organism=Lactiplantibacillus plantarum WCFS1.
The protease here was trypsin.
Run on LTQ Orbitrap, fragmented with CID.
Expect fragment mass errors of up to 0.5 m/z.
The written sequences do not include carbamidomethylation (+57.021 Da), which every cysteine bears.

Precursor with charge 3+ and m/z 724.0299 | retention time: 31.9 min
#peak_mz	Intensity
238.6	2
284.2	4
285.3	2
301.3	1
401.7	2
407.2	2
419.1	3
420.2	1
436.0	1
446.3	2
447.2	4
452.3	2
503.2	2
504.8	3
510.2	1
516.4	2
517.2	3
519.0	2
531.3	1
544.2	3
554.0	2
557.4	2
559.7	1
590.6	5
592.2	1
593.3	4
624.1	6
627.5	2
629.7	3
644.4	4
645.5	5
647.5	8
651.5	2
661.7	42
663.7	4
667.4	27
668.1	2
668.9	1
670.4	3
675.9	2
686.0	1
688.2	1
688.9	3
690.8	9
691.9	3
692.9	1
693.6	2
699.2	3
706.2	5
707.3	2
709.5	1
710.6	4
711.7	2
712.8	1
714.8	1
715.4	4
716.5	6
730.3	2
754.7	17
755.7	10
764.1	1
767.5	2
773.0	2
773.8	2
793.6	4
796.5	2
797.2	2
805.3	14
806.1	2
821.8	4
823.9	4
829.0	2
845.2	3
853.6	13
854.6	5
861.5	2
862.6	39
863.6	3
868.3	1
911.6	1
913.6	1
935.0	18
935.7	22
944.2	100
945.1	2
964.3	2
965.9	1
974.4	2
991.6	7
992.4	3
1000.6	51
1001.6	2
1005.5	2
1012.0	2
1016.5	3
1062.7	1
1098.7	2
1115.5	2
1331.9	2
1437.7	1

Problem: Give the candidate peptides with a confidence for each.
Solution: GIIYNTAGSNYNFKYMSVK - almost certain

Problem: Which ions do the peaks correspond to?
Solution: 284.2 -> b3+; 590.6 -> y9++; 627.5 -> y5+; 644.4 -> b6-H2O+; 647.5 -> y10++; 661.7 -> y17-H2O+++ or y17-NH3+++; 667.4 -> y17+++; 690.8 -> y11++; 715.4 -> b7-H2O+; 716.5 -> b7-NH3+; 754.7 -> y13++; 805.3 -> y14++; 853.6 -> y15-H2O++ or b15++; 862.6 -> y15++; 935.0 -> y16-H2O++; 944.2 -> y16++; 991.6 -> b10+; 992.4 -> b10+ iso1; 1000.6 -> y17++; 1016.5 -> y8+